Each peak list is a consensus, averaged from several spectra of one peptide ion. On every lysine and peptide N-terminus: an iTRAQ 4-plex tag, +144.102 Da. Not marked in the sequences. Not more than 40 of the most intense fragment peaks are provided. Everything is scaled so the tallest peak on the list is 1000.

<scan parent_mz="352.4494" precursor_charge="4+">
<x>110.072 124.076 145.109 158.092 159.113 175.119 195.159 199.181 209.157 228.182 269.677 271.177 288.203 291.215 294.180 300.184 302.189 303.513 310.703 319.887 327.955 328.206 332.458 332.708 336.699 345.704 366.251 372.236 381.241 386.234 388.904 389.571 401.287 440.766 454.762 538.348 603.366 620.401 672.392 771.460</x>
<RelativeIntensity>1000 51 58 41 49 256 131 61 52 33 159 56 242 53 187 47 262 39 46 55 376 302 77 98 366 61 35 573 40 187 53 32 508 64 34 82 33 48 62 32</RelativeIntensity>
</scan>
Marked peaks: 175.119 [y(1)+ +R], 288.203 [y(2)+ +I], 401.287 [y(3)+ +L], 538.348 [y(4)+ +H], 269.677 [y(4)++], 209.157 [b(1)++ +K], 603.366 [b(3)+ +AD], 302.189 [b(3)++], 158.092 [y(1)-NH3+], 271.177 [y(2)-NH3+], 672.392 [b(4)-H3PO4+], 336.699 [b(4)-H3PO4++], 771.460 [b(5)-H3PO4+], 386.234 [b(5)-H3PO4++], 454.762 [b(6)-H3PO4++], 327.955 [p-H3PO4++++], 110.072 [imm H], 145.109 [whole tag], 328.206 [p-H3PO4++++ isotope]
Candidate: KADS[Phospho]VHLIR (prob. 0.99)
PTMs: phosphorylation on S4; Formula: C53[13C]6H104N17[15N]2O18P; Explained intensity: 69%; Backbone bonds with an ion: 6 of 8; Species: Mus musculus

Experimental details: The biological source of the sample is Mus musculus. Fragmented by HCD.